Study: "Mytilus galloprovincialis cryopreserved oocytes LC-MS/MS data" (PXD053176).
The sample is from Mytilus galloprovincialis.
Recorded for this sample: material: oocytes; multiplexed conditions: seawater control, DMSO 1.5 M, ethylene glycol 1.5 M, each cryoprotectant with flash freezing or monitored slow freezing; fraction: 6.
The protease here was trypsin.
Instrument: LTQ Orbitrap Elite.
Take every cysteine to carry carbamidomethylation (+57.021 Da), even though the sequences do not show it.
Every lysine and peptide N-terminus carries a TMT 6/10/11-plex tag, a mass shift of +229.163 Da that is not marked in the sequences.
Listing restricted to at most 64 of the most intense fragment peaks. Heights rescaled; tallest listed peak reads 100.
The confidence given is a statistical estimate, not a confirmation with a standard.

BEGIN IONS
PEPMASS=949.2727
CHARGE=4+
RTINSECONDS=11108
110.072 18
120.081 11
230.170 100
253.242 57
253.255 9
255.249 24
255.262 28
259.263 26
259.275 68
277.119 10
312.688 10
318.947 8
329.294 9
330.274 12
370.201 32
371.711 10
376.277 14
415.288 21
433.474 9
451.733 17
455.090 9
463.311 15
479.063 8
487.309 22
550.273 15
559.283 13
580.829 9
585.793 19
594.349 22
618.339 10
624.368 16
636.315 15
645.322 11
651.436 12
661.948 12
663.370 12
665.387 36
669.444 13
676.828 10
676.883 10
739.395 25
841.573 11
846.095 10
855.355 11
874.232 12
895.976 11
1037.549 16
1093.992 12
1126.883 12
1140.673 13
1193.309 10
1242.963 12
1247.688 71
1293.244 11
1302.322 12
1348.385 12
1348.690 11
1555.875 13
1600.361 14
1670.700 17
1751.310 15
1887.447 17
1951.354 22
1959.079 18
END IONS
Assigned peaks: [(376.277, "y1 +K"), (463.311, "y2 +S"), (594.349, "y3 +M"), (665.387, "y4 +A"), (1037.549, "y8"), (1247.688, "y10 +PI"), (487.309, "b3 +SLG"), (624.368, "b4 +H"), (312.688, "b4++"), (739.395, "b5 +D"), (370.201, "b5++"), (451.733, "b6++ +Y"), (559.283, "b9++ +AGS"), (645.322, "b11++ +AT"), (550.273, "b9-H2O++"), (585.793, "b10-H2O++"), (636.315, "b11-H2O++"), (110.072, "imm. H"), (120.081, "imm. F"), (230.170, "cleaved tag")]
Peptide call: SLGHDYAGSATFELIDILGKPIGDTVAMSK, probability 90%
Modifications: only the fixed ones; Share of listed intensity explained: 43%; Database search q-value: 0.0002; Source protein: ZP domain-containing protein (MGAL_10B092355A, A0A8B6GHH0)